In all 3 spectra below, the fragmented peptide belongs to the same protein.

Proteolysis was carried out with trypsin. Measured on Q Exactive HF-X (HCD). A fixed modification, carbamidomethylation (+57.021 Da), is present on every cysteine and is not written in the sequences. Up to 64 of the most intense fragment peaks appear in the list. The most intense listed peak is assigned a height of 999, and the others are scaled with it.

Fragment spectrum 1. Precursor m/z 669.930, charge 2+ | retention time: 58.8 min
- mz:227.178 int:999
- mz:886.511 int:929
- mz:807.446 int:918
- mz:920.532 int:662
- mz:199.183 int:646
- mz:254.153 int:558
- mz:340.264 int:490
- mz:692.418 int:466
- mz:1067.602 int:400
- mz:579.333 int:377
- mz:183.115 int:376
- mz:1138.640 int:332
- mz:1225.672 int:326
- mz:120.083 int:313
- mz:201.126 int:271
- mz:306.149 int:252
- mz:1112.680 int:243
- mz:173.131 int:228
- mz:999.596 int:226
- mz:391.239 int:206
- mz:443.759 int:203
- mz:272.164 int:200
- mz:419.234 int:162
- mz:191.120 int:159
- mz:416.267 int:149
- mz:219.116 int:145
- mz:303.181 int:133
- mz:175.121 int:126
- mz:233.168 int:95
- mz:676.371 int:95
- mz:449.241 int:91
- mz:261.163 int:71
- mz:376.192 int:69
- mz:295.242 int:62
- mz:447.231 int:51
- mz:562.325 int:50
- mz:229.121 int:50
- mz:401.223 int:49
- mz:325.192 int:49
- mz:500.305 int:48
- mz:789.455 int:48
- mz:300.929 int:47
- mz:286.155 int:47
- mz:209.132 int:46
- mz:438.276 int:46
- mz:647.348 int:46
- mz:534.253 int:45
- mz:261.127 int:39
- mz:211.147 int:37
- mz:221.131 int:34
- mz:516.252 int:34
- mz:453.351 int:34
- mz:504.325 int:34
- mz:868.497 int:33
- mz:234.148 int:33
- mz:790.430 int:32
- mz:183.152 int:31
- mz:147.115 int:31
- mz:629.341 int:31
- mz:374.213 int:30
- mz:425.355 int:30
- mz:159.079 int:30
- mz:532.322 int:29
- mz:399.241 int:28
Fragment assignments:
y1	147.115
a2	199.183
b2	227.178
y2	234.148
PLN internal	325.192
b3	340.264
a4	425.355
LPLN internal	438.276
y8²⁺	443.759
y4	449.241
b4	453.351
y9²⁺	500.305
y5	562.325
y6	676.371
y7	789.455
y8-H2O	868.497
y8	886.511
y9	999.596
y10	1112.680
ID: IIILPLNLSQSK (firm, 99%)
Likely interfering peptide: ISAFLDIYIQR/2 at m/z 669.88, with y1 175.121, b2 201.126, b3 272.164, y2 303.181, y3 416.267, b4 419.234, b5 532.322, y4 579.333, b6 647.348, y5 692.418, y6 807.446, y7 920.532, y8 1067.602, y9 1138.640, y10 1225.672

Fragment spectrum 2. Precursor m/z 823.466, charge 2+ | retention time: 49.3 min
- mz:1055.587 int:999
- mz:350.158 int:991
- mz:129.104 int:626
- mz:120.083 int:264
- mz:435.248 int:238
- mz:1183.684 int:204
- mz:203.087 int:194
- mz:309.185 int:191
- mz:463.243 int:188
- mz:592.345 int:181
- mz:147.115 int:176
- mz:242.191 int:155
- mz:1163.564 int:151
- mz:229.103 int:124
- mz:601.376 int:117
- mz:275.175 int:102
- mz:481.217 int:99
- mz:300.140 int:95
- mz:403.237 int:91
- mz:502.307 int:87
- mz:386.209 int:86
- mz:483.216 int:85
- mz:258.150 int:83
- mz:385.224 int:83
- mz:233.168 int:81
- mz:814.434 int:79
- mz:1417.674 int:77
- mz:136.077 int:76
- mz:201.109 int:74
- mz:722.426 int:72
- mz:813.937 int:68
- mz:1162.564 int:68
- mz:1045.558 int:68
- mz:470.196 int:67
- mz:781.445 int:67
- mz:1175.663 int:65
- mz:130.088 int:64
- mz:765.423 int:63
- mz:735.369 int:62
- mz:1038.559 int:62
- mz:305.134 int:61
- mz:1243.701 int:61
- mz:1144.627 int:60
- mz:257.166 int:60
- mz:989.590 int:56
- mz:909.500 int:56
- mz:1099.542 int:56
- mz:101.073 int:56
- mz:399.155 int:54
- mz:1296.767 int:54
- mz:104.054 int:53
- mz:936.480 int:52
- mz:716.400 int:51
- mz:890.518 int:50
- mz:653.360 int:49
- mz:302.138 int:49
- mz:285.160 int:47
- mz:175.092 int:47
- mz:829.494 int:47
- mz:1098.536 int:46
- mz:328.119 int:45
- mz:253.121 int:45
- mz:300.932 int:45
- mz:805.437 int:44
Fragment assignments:
Imm-Q	101.073
Imm-M	104.054
Imm-F	120.083
y1-H2O	129.104
y1-NH3	130.088
y1	147.115
a2	175.092
b2	203.087
IK internal	242.191
y2-H2O	257.166
y2-NH3	258.150
y2	275.175
b3	350.158
y3-H2O	385.224
y3-NH3	386.209
y3	403.237
a4	435.248
b4	463.243
y4	502.307
y10²⁺	592.345
y5	601.376
PELDVV internal	653.360
y6	716.400
y12²⁺	722.426
y7	829.494
y9-NH3	1038.559
b9	1045.558
y9	1055.587
b10	1144.627
y10	1183.684
b11	1243.701
y11	1296.767
ID: MAFIKPELDVVQQK (firm, 99%)

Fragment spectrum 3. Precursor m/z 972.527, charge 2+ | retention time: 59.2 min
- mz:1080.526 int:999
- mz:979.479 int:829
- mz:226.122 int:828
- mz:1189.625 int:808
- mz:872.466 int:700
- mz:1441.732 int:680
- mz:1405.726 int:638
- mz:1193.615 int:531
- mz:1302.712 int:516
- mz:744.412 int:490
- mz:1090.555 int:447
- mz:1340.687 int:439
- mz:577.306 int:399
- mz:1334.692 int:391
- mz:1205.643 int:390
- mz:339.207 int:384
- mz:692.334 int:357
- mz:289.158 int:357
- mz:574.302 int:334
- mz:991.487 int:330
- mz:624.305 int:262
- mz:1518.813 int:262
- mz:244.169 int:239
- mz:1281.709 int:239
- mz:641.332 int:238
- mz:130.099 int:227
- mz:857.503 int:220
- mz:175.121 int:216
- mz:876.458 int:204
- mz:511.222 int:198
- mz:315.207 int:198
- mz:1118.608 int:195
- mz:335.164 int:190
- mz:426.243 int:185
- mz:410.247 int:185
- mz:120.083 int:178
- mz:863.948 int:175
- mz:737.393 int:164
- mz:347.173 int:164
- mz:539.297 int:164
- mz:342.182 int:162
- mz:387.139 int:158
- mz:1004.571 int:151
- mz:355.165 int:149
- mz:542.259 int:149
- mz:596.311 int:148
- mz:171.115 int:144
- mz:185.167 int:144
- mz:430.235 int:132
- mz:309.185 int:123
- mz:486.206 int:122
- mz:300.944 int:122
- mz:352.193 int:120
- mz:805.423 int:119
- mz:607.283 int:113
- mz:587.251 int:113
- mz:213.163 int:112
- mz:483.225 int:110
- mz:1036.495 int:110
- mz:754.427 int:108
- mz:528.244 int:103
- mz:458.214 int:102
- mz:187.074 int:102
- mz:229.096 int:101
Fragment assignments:
Imm-F	120.083
y1	175.121
PQI internal	339.207
y3	347.173
PQIA internal	410.247
b4	426.243
y5	574.302
y7	744.412
y8	857.503
y16-NH3²⁺	863.948
y16²⁺	872.466
y9	1004.571
y10	1118.608
y11	1205.643
y12	1334.692
y13	1405.726
y14	1518.813
ID: LSPQIAESNFLGINLGDR (firm, 99%)

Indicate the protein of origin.
Membrane protein insertase YidC (yidC, A0AAW9K1B9, Carnobacterium maltaromaticum).

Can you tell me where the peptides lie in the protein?
IIILPLNLSQSK (72-83), MAFIKPELDVVQQK (92-105), LSPQIAESNFLGINLGDR (158-175).

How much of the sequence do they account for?
Covered residues: 44/304 (14%).